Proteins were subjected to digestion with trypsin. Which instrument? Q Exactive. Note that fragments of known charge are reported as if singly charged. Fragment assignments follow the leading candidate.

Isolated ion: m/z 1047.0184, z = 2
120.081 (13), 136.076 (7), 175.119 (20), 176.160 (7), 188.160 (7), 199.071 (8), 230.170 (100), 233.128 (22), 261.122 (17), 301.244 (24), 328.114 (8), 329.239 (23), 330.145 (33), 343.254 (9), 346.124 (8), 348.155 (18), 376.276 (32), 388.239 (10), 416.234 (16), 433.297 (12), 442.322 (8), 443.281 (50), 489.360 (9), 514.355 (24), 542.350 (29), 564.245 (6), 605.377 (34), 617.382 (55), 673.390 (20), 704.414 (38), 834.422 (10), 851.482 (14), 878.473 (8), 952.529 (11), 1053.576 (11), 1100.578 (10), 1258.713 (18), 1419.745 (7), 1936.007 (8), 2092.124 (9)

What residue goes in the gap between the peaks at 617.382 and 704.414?
The residue matching the gap of 87.032 is serine (S), residue mass 87.032.

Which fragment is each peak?
230.170: whole tag | 617.382: y4+ | 704.414: y5+ | 330.145: PYS-H2O internal | 376.276: y1+ | 348.155: PYS internal | 851.482: y6+ | 120.081: imm F | 433.297: y2+ | 1053.576: y8+ | 952.529: y7+ | 199.071: b2-H2O+ | 328.114: b3-H2O+ | 346.124: b3+ | 136.076: imm Y

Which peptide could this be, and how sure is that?
(ac)-SSEPYSFSLTTFSPSGK(tmt), 99%

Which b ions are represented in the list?
b3.

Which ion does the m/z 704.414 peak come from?
The ion y5+ gives the peak at m/z 704.414; it corresponds to the last 5 residues (SPSGK), charge 1+.